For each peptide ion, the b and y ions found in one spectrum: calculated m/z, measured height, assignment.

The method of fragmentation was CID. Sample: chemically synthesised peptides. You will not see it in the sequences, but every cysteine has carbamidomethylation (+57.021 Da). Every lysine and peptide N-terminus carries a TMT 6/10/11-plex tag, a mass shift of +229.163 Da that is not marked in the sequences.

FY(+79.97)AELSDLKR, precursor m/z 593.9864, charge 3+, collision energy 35
175.119 ... 0.040 (y1), 266.692 ... 0.030 (y2 2+), 323.234 ... 0.930 (y3 2+), 377.239 ... 0.030 (b1),
380.748 ... 0.090 (y4 2+), 424.264 ... 0.220 (y5 2+), 480.806 ... 1.000 (y6 2+), 545.327 ... 0.030 (y7 2+),
580.845 ... 0.020 (y8 2+), 620.268 ... 0.040 (b2), 645.461 ... 0.040 (y3), 691.305 ... 0.090 (b3),
702.360 ... 0.070 (y9 2+), 760.488 ... 0.010 (y4), 803.420 ... 0.510 (b9 2+), 820.348 ... 0.470 (b4),
847.520 ... 0.020 (y5), 933.432 ... 0.120 (b5), 960.604 ... 0.010 (y6), 1135.491 ... 0.250 (b7),
1248.575 ... 0.010 (b8)

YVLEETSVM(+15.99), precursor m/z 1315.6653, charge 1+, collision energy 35
393.234 ... 0.083 (b1), 492.302 ... 0.194 (b2), 605.386 ... 0.278 (b3), 734.429 ... 0.528 (b4),
863.471 ... 0.889 (b5), 964.519 ... 0.917 (b6), 1051.551 ... 0.917 (b7), 1150.619 ... 1.000 (b8)

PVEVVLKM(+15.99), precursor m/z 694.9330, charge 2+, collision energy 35
417.770 ... 0.020 (y5 2+), 426.291 ... 0.100 (b2), 523.311 ... 0.080 (y2), 555.334 ... 0.330 (b3),
612.410 ... 1.000 (b7 2+), 636.395 ... 0.120 (y3), 654.402 ... 0.190 (b4), 735.464 ... 0.140 (y4),
753.471 ... 0.200 (b5), 834.532 ... 0.150 (y5), 866.555 ... 0.160 (b6), 963.575 ... 0.090 (y6),
1062.643 ... 0.030 (y7)

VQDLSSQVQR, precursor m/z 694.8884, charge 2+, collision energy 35
303.178 ... 0.020 (y2), 329.239 ... 0.140 (b1), 402.246 ... 0.020 (y3), 457.297 ... 0.100 (b2),
530.305 ... 0.030 (y4), 572.324 ... 1.000 (b3), 617.337 ... 0.060 (y5), 685.408 ... 0.200 (b4),
704.369 ... 0.090 (y6), 772.440 ... 0.080 (b5), 817.453 ... 0.940 (y7), 859.472 ... 0.030 (b6),
932.480 ... 0.120 (y8), 987.531 ... 0.120 (b7), 1060.538 ... 0.270 (y9), 1086.599 ... 0.130 (b8),
1214.658 ... 0.140 (b9)

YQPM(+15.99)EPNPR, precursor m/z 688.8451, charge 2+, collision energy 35
393.234 ... 0.250 (b1), 483.267 ... 1.000 (y4), 521.292 ... 0.500 (b2), 856.398 ... 0.375 (y7),
894.423 ... 0.625 (b5), 984.457 ... 0.125 (y8)

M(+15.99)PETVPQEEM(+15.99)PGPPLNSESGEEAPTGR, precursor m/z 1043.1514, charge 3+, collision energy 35
377.206 ... 0.040 (b1), 430.241 ... 0.310 (y4), 474.258 ... 0.010 (b2), 501.278 ... 0.180 (y5),
603.301 ... 0.030 (b3), 630.321 ... 0.070 (y6), 704.349 ... 0.070 (b4), 722.339 ... 0.010 (y14 2+),
759.363 ... 0.030 (y7), 770.866 ... 0.410 (y15 2+), 799.376 ... 0.030 (y16 2+), 803.417 ... 1.000 (b5),
816.385 ... 0.070 (y8), 847.903 ... 0.720 (y17 2+), 900.470 ... 0.010 (b6), 903.417 ... 0.130 (y9),
921.420 ... 0.310 (y18 2+), 985.942 ... 0.030 (y19 2+), 1028.528 ... 0.080 (b7), 1032.459 ... 0.030 (y10),
1050.463 ... 0.010 (y20 2+), 1119.491 ... 0.100 (y11), 1157.571 ... 0.070 (b8), 1163.019 ... 0.980 (y22 2+),
1212.553 ... 0.030 (y23 2+), 1233.534 ... 0.130 (y12), 1263.077 ... 0.030 (y24 2+), 1286.614 ... 0.200 (b9),
1327.598 ... 0.050 (y25 2+), 1346.618 ... 0.010 (y13), 1376.124 ... 0.050 (y26 2+), 1433.649 ... 0.690 (b10),
1443.671 ... 0.020 (y14), 1540.724 ... 0.080 (y15), 1587.723 ... 0.160 (b12), 1597.745 ... 0.010 (y16),
1694.798 ... 0.090 (y17)

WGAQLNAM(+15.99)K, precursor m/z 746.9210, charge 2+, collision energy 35
376.276 ... 0.500 (y1), 416.250 ... 0.500 (b1), 473.271 ... 0.500 (b2), 544.308 ... 0.500 (b3),
672.367 ... 1.000 (b4), 708.391 ... 0.500 (y4), 785.451 ... 1.000 (b5), 821.475 ... 0.500 (y5),
899.494 ... 0.500 (b6), 1077.592 ... 1.000 (y8)

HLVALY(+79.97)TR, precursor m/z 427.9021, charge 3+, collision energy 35
175.119 ... 0.010 (y1), 240.660 ... 0.150 (b2 2+), 276.167 ... 0.860 (y2), 290.194 ... 0.620 (b3 2+),
316.644 ... 0.160 (y4 2+), 325.713 ... 0.570 (b4 2+), 352.162 ... 0.370 (y5 2+), 367.229 ... 0.310 (b1),
382.255 ... 0.080 (b5 2+), 401.697 ... 0.080 (y6 2+), 458.239 ... 0.020 (y7 2+), 480.313 ... 0.700 (b2),
503.770 ... 0.070 (b6 2+), 519.196 ... 0.390 (y3), 579.382 ... 0.260 (b3), 632.280 ... 0.340 (y4),
650.419 ... 0.140 (b4), 703.317 ... 1.000 (y5), 802.386 ... 0.040 (y6)

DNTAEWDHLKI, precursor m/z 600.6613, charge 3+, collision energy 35
301.726 ... 0.035 (y3 2+), 345.197 ... 0.035 (b1), 370.255 ... 0.368 (y4 2+), 427.768 ... 0.053 (y5 2+),
459.240 ... 0.018 (b2), 489.360 ... 1.000 (y2), 520.808 ... 0.246 (y6 2+), 560.288 ... 0.070 (b3),
585.329 ... 0.368 (y7 2+), 631.325 ... 0.140 (b4), 656.312 ... 0.228 (b9 2+), 728.393 ... 0.053 (y10 2+),
739.503 ... 0.140 (y4), 760.367 ... 0.544 (b5), 854.530 ... 0.105 (y5), 946.447 ... 0.105 (b6),
1040.609 ... 0.018 (y6), 1061.474 ... 0.474 (b7)

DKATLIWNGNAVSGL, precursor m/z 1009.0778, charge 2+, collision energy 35
345.197 ... 0.060 (b1), 617.325 ... 0.010 (y7), 643.897 ... 0.060 (b7 2+), 700.919 ... 0.160 (b8 2+),
702.455 ... 0.040 (b2), 729.429 ... 0.070 (b9 2+), 731.368 ... 0.020 (y8), 773.492 ... 0.050 (b3),
786.451 ... 0.350 (b10 2+), 821.969 ... 0.920 (b11 2+), 871.504 ... 1.000 (b12 2+), 874.540 ... 0.050 (b4),
915.020 ... 0.380 (b13 2+), 917.448 ... 0.110 (y9), 943.530 ... 0.230 (b14 2+), 987.624 ... 0.200 (b5),
1030.532 ... 0.010 (y10), 1100.708 ... 0.440 (b6), 1286.787 ... 0.150 (b7), 1400.830 ... 0.100 (b8),
1457.852 ... 0.020 (b9), 1571.895 ... 0.020 (b10), 1642.932 ... 0.020 (b11), 1672.958 ... 0.040 (y14)

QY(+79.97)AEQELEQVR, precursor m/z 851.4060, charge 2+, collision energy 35
274.187 ... 0.030 (y2), 358.229 ... 0.210 (b1), 402.246 ... 0.300 (y3), 515.762 ... 0.010 (y8 2+),
531.289 ... 0.250 (y4), 601.258 ... 0.230 (b2), 644.373 ... 0.870 (y5), 672.296 ... 0.230 (b3),
672.795 ... 0.080 (y10 2+), 773.415 ... 0.460 (y6), 801.338 ... 1.000 (b4), 901.474 ... 0.490 (y7),
929.397 ... 0.380 (b5), 1030.516 ... 0.240 (y8), 1058.439 ... 0.740 (b6), 1101.553 ... 0.280 (y9),
1171.523 ... 0.420 (b7), 1300.566 ... 0.520 (b8), 1344.583 ... 0.280 (y10), 1428.625 ... 0.190 (b9),
1527.693 ... 0.300 (b10)

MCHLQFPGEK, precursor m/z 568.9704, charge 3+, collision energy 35
329.654 ... 0.060 (b3 2+), 330.200 ... 0.310 (y4 2+), 376.276 ... 0.070 (y1), 386.196 ... 0.130 (b4 2+),
403.734 ... 0.140 (y5 2+), 450.225 ... 1.000 (b5 2+), 505.318 ... 0.050 (y2), 521.241 ... 0.010 (b2),
524.305 ... 0.700 (y7 2+), 562.340 ... 0.120 (y3), 592.835 ... 0.010 (y8 2+), 600.796 ... 0.020 (b8 2+),
658.300 ... 0.170 (b3), 659.393 ... 0.900 (y4), 665.318 ... 0.040 (b9 2+), 771.384 ... 0.120 (b4),
806.461 ... 0.200 (y5), 899.443 ... 0.070 (b5), 934.520 ... 0.030 (y6), 1046.511 ... 0.070 (b6),
1047.604 ... 0.040 (y7)

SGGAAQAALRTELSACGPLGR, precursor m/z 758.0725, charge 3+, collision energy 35
317.202 ... 0.032 (b1), 374.224 ... 0.016 (b2), 431.245 ... 0.048 (b3), 442.277 ... 0.063 (y4),
499.299 ... 0.111 (y5), 502.282 ... 0.159 (b4), 530.266 ... 0.063 (y10 2+), 556.822 ... 0.190 (b10 2+),
573.319 ... 0.127 (b5), 607.346 ... 0.048 (b11 2+), 659.329 ... 0.206 (y6), 671.867 ... 0.714 (b12 2+),
701.378 ... 0.175 (b6), 715.383 ... 0.111 (y13 2+), 728.409 ... 0.476 (b13 2+), 730.366 ... 0.286 (y7),
750.901 ... 0.032 (y14 2+), 771.925 ... 0.095 (b14 2+), 772.415 ... 0.190 (b7), 786.420 ... 0.048 (y15 2+),
807.444 ... 0.254 (b15 2+), 817.398 ... 0.238 (y8), 843.452 ... 0.270 (b8), 850.449 ... 0.048 (y16 2+),
885.968 ... 0.079 (y17 2+), 887.459 ... 0.143 (b16 2+), 915.970 ... 0.524 (b17 2+), 921.486 ... 0.063 (y18 2+),
930.483 ... 0.492 (y9), 949.997 ... 0.127 (y19 2+), 956.536 ... 0.127 (b9), 964.497 ... 0.063 (b18 2+),
978.508 ... 0.460 (y20 2+), 1021.039 ... 0.127 (b19 2+), 1049.549 ... 0.540 (b20 2+), 1059.525 ... 1.000 (y10),
1112.637 ... 0.016 (b10), 1160.573 ... 0.270 (y11)